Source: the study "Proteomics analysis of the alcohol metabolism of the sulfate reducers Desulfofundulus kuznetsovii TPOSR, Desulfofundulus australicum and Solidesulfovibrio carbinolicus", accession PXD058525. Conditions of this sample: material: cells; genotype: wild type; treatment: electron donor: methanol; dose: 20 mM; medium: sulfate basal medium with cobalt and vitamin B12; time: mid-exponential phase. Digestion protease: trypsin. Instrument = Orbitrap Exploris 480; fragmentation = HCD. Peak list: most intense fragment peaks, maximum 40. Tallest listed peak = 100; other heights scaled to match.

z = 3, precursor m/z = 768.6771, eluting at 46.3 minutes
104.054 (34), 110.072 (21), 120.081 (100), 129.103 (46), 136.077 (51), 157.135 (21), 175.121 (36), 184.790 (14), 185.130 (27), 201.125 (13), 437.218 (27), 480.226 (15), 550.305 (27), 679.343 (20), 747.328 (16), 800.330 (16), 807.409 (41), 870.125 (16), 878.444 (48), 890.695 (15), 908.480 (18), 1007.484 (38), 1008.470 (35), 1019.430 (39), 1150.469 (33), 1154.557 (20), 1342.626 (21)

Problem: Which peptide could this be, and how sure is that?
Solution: DHAGVGDFYGMFEAQEIFDR, probability 0.99

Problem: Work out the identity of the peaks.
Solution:
104.054 → M immonium
110.072 → H immonium
120.081 → F immonium
136.077 → Y immonium
175.121 → y1
437.218 → y3
480.226 → b5
550.305 → y4
679.343 → y5
807.409 → y6
878.444 → y7
1007.484 → y8
1019.430 → b10
1150.469 → b11
1154.557 → y9
1342.626 → y11